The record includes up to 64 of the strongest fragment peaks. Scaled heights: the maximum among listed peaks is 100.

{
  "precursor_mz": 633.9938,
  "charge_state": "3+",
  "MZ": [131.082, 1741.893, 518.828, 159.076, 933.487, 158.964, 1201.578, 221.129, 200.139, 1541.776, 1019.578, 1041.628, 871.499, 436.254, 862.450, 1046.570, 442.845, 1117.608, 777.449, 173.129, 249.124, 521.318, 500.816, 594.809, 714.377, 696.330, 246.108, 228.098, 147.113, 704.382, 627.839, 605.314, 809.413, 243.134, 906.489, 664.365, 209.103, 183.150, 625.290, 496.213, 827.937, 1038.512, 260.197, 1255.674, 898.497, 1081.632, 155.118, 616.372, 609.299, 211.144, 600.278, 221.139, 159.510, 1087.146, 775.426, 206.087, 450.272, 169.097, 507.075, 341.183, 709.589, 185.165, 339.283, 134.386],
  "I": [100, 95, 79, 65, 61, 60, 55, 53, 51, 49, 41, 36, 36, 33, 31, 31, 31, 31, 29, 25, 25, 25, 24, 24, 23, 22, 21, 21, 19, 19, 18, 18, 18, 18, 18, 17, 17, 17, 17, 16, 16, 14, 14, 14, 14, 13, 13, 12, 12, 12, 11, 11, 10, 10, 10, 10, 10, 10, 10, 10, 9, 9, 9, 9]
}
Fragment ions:
* 147.113 = y1 +K
* 260.197 = y2 +I
* 605.314 = y5 +EES
* 704.382 = y6 +V
* 775.426 = y7 +A
* 862.450 = y8 +S
* 933.487 = y9 +A
* 1046.570 = y10 +I
* 1117.608 = y11 +A
* 627.839 = y12^2+ +H
* 1541.776 = y15 +SEA
* 827.937 = y16^2+ +L
* 1741.893 = y17 +S
* 159.076 = b2 +SA
* 246.108 = b3 +S
* 1038.512 = b11
* 228.098 = b3-18
* 341.183 = b4-18
* 131.082 = a2
Rank 1: SASLSEAHAIASAVEESIK (99%)
Mods: none; Elemental formula: C80H134N22O31; Precursor mass error: +0.5 ppm; Backbone bonds with an ion: 13 of 18; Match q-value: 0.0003; From protein: Cation diffusion facilitator family transporter (NVIE_012300, A0A060HIW8); Position in protein: 347-365; Precursor neutral mass: 1898.960 Da

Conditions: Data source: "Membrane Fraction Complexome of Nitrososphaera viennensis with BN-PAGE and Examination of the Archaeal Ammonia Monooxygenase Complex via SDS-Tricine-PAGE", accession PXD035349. The sample material stems from Nitrososphaera viennensis EN76. The peptides come from proteins digested with trypsin. Spectra from Q Exactive HF. Peaks come from MaxQuant's processed lists, in which most multiply charged fragments are given as 1+.